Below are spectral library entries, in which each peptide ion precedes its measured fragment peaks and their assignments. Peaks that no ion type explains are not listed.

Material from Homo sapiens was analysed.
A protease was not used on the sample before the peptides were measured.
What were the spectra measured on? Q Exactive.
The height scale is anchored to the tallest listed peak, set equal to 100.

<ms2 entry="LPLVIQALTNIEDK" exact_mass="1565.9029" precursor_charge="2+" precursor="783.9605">
<peaks>
  <pt mz="129.10" intensity="48" label="y1-H2O"/>
  <pt mz="183.15" intensity="41" label="a2"/>
  <pt mz="211.14" intensity="68" label="b2"/>
  <pt mz="310.21" intensity="52" label="int(PLV)"/>
  <pt mz="324.23" intensity="28" label="b3"/>
  <pt mz="395.30" intensity="36" label="a4"/>
  <pt mz="423.29" intensity="72" label="b4"/>
  <pt mz="719.35" intensity="54" label="y6"/>
  <pt mz="832.45" intensity="30" label="y7"/>
  <pt mz="903.48" intensity="100" label="y8"/>
  <pt mz="1031.53" intensity="99" label="y9"/>
  <pt mz="1144.61" intensity="78" label="y10"/>
  <pt mz="1243.68" intensity="61" label="y11"/>
</peaks>
</ms2>
ID confidence: 0.99